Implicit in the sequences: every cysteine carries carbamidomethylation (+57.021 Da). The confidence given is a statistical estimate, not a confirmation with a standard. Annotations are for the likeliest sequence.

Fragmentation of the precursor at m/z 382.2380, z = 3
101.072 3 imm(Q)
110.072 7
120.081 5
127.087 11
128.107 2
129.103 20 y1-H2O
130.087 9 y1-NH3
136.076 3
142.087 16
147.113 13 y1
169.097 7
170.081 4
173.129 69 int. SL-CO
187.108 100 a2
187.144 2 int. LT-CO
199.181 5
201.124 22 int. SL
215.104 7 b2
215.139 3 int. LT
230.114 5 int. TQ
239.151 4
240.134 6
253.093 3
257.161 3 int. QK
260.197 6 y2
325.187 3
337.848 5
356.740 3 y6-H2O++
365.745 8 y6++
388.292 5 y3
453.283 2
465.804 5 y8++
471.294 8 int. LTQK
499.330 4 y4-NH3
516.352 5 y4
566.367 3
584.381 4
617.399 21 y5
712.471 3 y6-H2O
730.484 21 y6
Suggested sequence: DVSLLTQKLK, near certain
Theoretical neutral mass: 1143.6863 Da
Error: +5.1 ppm
Intensity explained: 79%
Bond coverage: 7 of 9
Protein's organism: Homo sapiens
Observed mass: 1143.692 Da
Order not fixed by the main ion series: D1-V2, S3-L4

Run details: The sample originates from Homo sapiens. The sample: method: Q Exactive, LC-MS/MS. Proteolytic enzyme: trypsin. Ion dissociation was performed by HCD.